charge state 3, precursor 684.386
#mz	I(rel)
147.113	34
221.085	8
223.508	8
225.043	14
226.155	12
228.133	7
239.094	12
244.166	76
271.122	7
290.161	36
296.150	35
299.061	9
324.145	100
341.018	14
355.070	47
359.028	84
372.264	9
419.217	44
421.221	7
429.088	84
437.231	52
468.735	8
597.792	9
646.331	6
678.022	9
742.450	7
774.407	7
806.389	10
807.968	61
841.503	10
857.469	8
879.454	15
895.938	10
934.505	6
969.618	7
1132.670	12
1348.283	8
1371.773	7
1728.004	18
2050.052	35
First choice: HWIPAGGSIYKVQIEKPK - secure, 99%
PTMs: none
Molecular formula: C97H151N25O24
Theoretical neutral mass: 2050.1364 Da
Explained intensity: 53%
Bonds covered: 10 of 17
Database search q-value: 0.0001
Protein match: Putative CRISPR-associated protein Cas5d (cas5-1, A0A060HR59)
Taxon: Nitrososphaera viennensis
Precursor neutral mass: 2050.136 Da
Annotated peaks: 324.145: b2, 244.166: y2, 807.968: y15^2, 437.231: b3, 419.217: b3-H2O, 296.150: a2, 147.113: y1, 1728.004: y16, 226.155: y2-H2O, 1132.670: y9, 841.503: y7, 806.389: b8, 372.264: y3, 228.133: VQ internal, 1371.773: y12-H2O, 969.618: y8, 742.450: y6

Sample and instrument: Source species: Nitrososphaera viennensis EN76. Sample conditions: strain: EN76; material: cells; treatment: copper limitation (TETA chelator); time: 13 days; extract: TRIzol protein extract. Protease for the digest: trypsin. Run on Q Exactive Plus. These are deconvoluted peaks, so an ion of higher charge, the precursor included, can appear at its 1+ m/z.